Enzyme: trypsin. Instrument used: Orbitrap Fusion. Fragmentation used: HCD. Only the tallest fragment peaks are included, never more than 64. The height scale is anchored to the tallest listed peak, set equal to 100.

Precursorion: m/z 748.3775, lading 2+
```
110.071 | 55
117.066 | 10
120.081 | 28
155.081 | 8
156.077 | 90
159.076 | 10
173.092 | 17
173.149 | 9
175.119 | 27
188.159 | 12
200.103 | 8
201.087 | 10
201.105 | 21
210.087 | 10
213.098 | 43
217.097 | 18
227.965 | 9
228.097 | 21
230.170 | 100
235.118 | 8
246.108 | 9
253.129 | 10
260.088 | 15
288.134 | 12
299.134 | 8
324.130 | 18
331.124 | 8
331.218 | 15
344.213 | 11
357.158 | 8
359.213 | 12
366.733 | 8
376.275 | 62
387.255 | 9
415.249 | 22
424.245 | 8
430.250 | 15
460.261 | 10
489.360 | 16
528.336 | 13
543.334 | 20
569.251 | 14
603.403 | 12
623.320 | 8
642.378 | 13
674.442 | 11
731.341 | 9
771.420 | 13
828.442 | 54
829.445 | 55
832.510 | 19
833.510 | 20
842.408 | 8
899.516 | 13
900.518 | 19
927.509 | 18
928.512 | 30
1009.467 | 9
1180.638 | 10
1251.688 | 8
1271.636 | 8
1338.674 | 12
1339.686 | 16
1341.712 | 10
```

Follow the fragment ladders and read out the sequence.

Precursor at m/z 748.3775 and 2+, hence neutral mass 1494.740 Da.

y series, read from the C-terminus, starting from water plus a proton (19.018):
y1 156.077: +137.059 = H
y2 213.098: +57.021 = G
y ion 569.251: +356.153 = a gap that this step does not resolve
What is left from the last y ion to MH+: 926.50 = a gap that this step does not resolve

From the N-terminus, the b series, with one proton (1.007) as its origin:
b1 344.213: +343.206 = N with the terminal +229.16
b2 415.249: +71.036 = A
b3 528.336: +113.087 = L/I
b4 642.378: +114.042 = N
b5 771.420: +129.042 = E
b6 828.442: +57.022 = G
b7 927.509: +99.067 = V

From these steps alone: [TMT6plex]-NALNEGV[gap 356.153]GH. L is written for L/I.

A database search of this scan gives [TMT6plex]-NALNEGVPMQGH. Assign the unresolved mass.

356.153 Da is PMQ, whose residues add up to 356.152.
Calculated mass 1494.745 Da; observed 1494.740 Da.

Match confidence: 99%
What each peak is:
ion	m/z
Imm-H	110.071
y1	156.077
y2	213.098
intact tag	230.170
y3-NH3	324.130
b1	344.213
int(PMQ)	357.158
a2	387.255
b2	415.249
b3	528.336
y5	569.251
b4	642.378
b5	771.420
b6	828.442
b6 M+1	829.445
a7	899.516
b7	927.509